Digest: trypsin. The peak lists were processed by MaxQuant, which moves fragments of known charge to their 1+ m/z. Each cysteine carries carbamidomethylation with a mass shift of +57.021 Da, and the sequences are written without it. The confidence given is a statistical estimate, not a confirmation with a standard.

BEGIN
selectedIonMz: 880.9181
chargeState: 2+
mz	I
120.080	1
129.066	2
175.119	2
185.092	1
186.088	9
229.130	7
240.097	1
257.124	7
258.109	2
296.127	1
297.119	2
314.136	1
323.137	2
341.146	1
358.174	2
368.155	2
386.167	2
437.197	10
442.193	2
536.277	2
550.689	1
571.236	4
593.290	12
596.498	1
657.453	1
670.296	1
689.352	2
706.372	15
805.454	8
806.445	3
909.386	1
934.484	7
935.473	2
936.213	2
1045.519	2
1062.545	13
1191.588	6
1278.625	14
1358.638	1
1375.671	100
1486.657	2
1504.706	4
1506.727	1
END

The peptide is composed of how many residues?
Residue count: 17.

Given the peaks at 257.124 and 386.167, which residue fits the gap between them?
Gap of 129.043 observed, consistent with residue mass 129.043 for glutamate (E).

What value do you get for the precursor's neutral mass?
The neutral mass is 1759.822 Da, from (m/z − 1.00728) × 2.

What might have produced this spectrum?
* GAGAEPSEQEVLGVMMR (99%)

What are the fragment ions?
- 1375.671: y12
- 706.372: y6
- 1278.625: y11
- 1062.545: y9
- 593.290: y5
- 437.197: y3
- 186.088: b3
- 257.124: b4
- 934.484: y8
- 229.130: a4
- 1191.588: y10
- 1504.706: y13
- 571.236: internal PSEQE
- 358.174: a5
- 175.119: y1
- 258.109: internal EQ
- 442.193: internal PSEQ
- 129.066: b2
- 1045.519: y9-NH3
- 368.155: b5-H2O
- 689.352: y6-NH3
- 386.167: b5
- 1358.638: y12-NH3
- 240.097: internal EQ-H2O
- 296.127: internal EPS-H2O
- 314.136: internal EPS
- 185.092: internal PS

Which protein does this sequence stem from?
Katanin p80 WD40 repeat-containing subunit B1 (LOC113501011, A0A7E5WBI4, Trichoplusia ni), residues 617 to 633.

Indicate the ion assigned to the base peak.
The peak at m/z 1375.671 belongs to y12, i.e. the last 12 residues (PSEQEVLGVMMR), charge 1+.

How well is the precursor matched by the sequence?
m/z calculated: 880.9189. Resulting error: -0.9 ppm.

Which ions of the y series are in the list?
y1, y3, y5, y6, y8, y9, y10, y11, y12 and y13.